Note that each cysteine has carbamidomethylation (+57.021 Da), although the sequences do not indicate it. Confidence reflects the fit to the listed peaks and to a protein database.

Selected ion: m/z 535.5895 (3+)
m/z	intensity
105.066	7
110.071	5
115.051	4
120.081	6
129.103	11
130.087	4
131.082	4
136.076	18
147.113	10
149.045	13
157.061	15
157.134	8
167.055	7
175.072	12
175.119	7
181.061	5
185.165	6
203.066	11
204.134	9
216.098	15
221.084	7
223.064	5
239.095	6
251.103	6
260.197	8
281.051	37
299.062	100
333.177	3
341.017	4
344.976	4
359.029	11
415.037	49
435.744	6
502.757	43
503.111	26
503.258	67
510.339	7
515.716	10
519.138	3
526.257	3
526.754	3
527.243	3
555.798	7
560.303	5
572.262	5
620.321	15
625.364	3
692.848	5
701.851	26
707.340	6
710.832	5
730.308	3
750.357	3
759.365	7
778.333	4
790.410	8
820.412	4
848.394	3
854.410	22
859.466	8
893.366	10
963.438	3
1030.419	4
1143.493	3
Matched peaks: y1 (147.11), y2 (260.20), y4 (510.34), y5 (625.36), y9^2 (555.80), y10^2 (620.32), y11^2 (701.85), y12^2 (759.37), b2 (203.07), y1-18 (129.10), y1-17 (130.09), y11-18^2 (692.85), y12-18^2 (750.36), a2 (175.07), imm. H (110.07), imm. Y (136.08)
Possible peptides:
1. SDYEDRVDDHIIK, probability 0.99
Precursor error: -0.7 ppm | Explained intensity: 20% | Cleavages seen: 8 of 12 | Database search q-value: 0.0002 | Protein match: Pole-localizer protein TmaR (tmaR, Q9KLK2) | Protein's organism: Vibrio cholerae | Measured neutral mass: 1603.747 Da | Stretches of unproven order: D5-D8, H10-I11

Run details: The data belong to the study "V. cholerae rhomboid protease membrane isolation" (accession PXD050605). Sample origin: Vibrio cholerae O1 biovar El Tor str. N16961. The sample: strain: N16961; material: membrane fraction; fraction: gel band 10. Cleaved with trypsin. Data acquired on Orbitrap Fusion Lumos.